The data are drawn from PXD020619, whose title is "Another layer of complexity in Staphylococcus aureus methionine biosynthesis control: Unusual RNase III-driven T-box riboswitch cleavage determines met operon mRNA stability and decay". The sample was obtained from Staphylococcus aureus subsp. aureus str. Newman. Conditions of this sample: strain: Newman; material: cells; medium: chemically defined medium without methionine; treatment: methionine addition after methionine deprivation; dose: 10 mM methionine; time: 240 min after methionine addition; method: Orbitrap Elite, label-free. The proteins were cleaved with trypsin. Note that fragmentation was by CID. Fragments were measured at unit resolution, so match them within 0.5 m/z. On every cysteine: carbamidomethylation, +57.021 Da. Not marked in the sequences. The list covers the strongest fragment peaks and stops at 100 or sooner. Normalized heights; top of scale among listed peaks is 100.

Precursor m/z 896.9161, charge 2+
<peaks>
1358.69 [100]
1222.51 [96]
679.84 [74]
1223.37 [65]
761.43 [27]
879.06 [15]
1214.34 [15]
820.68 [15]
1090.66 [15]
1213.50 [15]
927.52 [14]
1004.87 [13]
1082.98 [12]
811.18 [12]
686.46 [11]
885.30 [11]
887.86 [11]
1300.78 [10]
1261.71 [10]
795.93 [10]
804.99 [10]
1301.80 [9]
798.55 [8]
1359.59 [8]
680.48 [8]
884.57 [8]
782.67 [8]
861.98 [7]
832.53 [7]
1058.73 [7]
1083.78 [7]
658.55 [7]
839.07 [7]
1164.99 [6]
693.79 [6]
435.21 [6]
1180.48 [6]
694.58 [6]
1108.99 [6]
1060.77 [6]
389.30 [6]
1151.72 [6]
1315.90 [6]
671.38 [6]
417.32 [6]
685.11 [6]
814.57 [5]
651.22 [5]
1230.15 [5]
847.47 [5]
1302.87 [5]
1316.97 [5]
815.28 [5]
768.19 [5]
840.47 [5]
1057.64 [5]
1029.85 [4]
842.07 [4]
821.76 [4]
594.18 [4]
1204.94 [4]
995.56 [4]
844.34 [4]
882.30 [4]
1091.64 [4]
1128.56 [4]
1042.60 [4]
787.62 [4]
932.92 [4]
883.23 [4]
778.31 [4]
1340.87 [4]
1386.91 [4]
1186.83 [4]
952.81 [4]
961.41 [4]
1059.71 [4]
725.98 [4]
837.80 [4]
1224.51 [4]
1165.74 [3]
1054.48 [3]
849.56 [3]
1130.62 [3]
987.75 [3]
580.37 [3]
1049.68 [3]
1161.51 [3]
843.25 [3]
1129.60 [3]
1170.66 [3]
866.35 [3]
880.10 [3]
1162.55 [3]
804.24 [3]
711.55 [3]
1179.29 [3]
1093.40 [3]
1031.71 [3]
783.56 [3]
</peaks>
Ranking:
  LASYPGNYESYIEMR (prob. 0.99)
PTMs: none
Calculated mass: 1791.8138 Da
Precursor mass error: +2.2 ppm
Matched intensity: 33%
Bond coverage: 8 of 14
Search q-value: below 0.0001
Source protein: ABC transporter, ATP-binding protein (NWMN_0688, A0A0H3K7H8)
Residues: 234-248
Stretches of unproven order: L1-A2, G6-N7, Y11-R15
Fragment annotation: y11^2 (679.84), b7-NH3 (686.46), y5 (711.55), y12^2 (761.43), y13-H2O^2 (795.93), y6 (798.55), y13^2 (804.99), b8-NH3 (849.56), precursor-H2O^2 (887.86), y7 (927.52), b9 (995.56), y8 (1090.66), y8 13C (1091.64), y10 (1261.71), y11 (1358.69), y11 13C (1359.59)